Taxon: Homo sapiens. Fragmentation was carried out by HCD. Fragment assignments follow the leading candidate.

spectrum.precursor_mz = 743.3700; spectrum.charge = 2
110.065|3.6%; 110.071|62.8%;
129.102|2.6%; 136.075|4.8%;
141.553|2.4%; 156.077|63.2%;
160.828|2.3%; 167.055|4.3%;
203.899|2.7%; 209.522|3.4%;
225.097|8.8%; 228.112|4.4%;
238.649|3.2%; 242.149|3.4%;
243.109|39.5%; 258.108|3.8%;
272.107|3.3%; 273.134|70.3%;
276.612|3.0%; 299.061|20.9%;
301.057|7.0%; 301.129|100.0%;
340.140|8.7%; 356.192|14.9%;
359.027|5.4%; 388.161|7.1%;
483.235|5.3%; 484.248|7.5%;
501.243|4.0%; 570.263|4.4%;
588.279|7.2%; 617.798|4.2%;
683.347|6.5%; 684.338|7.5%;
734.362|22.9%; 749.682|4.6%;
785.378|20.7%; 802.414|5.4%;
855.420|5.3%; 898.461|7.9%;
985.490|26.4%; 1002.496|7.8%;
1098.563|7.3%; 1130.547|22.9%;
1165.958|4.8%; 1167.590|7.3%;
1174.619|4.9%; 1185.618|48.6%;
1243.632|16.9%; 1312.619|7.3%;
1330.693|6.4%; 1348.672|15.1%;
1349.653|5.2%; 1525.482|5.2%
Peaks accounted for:
156.077: y1
243.109: y2
356.192: y3
484.248: y4
684.338: y6
785.378: y7
898.461: y8
985.490: y9
1185.618: y11
1348.672: y12
301.129: b2
388.161: b3
501.243: b4
588.279: b5
802.414: b7
1002.496: b9
1130.547: b10
1243.632: b11
225.097: y2-H2O
1167.590: y11-H2O
483.235: b4-H2O
570.263: b5-H2O
683.347: b6-H2O
273.134: a2
734.362: prec-H2O++
242.149: internal-QL
258.108: internal-EQ
110.071: H immonium
136.075: Y immonium
Candidate: HYSLSLTAEQLSH
ID confidence: secure
Other candidates: none in contention
Modified residues: none | Elemental formula: C65H100N18O22 | Share of listed intensity explained: 82% | Species: Homo sapiens | Neutral mass: 1484.725 Da